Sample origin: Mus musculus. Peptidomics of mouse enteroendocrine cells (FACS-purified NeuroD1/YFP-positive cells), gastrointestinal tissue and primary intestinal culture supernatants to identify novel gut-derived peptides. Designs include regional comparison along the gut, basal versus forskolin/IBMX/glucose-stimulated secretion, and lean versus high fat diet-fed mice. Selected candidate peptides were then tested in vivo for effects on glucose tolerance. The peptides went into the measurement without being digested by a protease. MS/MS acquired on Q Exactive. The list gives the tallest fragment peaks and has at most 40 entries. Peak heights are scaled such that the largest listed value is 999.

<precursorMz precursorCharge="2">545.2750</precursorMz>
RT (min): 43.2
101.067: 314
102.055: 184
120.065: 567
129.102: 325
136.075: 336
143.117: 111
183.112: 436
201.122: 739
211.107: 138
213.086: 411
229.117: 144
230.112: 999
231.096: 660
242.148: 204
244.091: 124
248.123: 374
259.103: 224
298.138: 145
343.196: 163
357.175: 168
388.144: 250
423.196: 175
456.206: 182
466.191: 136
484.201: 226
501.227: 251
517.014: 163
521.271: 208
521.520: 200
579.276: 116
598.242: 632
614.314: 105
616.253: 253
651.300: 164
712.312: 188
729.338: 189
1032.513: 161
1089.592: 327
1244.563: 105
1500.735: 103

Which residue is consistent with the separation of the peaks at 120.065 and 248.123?
The two peaks differ by 128.058; this matches glutamine (Q), residue mass 128.059.

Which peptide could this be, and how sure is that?
EVSGNELIQT
Est. probability: 0.98

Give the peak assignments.
y2-H2O 230.112, a2 201.122, y2-NH3 231.096, b6-H2O 598.242, y1 120.065, y2 248.123, b6 616.253, internal SGNE 388.144, internal SGN 259.103, internal IQ 242.148, b7 729.338, b7-NH3 712.312, a1 102.055, internal NEL 357.175, y3-H2O 343.196, b3-H2O 298.138, b2 229.117, b2-H2O 211.107, internal NE 244.091

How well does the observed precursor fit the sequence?
theoretical_mz=545.2748; error=+0.4 ppm.

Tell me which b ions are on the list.
b2, b6 and b7.

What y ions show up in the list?
y1 and y2.

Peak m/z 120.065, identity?
Peak at m/z 120.065, assigned y1: the last residue (T), charge 1+.